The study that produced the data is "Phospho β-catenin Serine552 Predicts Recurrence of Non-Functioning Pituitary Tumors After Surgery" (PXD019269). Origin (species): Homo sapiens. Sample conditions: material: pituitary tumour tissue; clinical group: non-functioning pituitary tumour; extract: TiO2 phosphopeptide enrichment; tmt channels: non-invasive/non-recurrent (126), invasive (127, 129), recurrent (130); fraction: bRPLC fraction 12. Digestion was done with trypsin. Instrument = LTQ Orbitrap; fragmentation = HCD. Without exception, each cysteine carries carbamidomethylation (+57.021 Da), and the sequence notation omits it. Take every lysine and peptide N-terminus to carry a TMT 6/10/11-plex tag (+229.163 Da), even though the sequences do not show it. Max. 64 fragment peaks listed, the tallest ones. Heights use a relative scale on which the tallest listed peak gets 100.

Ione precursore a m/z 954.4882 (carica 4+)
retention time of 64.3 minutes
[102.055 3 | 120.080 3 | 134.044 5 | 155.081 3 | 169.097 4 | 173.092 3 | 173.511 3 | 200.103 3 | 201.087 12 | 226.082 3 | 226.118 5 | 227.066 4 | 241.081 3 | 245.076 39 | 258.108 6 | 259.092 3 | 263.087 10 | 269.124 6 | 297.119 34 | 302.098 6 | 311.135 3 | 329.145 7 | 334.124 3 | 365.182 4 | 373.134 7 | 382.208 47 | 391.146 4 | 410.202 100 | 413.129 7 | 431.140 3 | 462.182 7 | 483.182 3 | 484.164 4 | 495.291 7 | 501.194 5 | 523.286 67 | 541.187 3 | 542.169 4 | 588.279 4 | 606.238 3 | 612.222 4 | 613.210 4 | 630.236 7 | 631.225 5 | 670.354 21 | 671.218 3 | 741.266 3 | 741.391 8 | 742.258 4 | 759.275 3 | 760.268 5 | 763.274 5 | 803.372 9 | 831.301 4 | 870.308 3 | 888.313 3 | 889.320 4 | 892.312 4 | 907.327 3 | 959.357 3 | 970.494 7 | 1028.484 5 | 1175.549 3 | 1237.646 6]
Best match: GDGESQPQFPAVPLEPLPTTEGTPGLPLQQAEER
Conf.: tentative
Next best: n/a
Precursor neutral mass: 3813.924 Da
Peak assignments:
y8 970.494
y11 1237.646
b4 588.279
b6 803.372
b8 1028.484
b9 1175.549
immonium E 102.055
immonium F 120.080